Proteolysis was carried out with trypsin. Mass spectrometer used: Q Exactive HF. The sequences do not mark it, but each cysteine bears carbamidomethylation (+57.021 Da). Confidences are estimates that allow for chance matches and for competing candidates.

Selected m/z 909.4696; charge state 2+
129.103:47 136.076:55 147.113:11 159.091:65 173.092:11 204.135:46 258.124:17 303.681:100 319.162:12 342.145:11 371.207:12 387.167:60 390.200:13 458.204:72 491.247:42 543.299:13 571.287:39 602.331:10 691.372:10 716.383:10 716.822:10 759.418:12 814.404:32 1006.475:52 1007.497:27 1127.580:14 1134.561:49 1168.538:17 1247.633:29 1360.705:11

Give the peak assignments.
y1 = 147.113; y2 = 204.135; y3 = 319.162; y4 = 390.200; y5 = 491.247; y7 = 691.372; y10 = 1006.475; y11 = 1134.561; y12 = 1247.633; y13 = 1360.705; y14++ = 716.383; b3 = 387.167; b4 = 458.204; b5 = 571.287; b10 = 1127.580; y1-H2O = 129.103; a2 = 173.092; internal WA = 258.124; internal WAL = 371.207; imm W = 159.091

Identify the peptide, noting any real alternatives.
AEWALLKDAETVTADGK
Match probability: 0.98

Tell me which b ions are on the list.
b3, b4, b5 and b10.

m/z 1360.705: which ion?
The ion y13 gives the peak at m/z 1360.705; it corresponds to the last 13 residues (LLKDAETVTADGK), charge 1+.

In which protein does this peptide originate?
Phosphoenolpyruvate-protein phosphotransferase (ptsI, P45595), residues 253 to 269.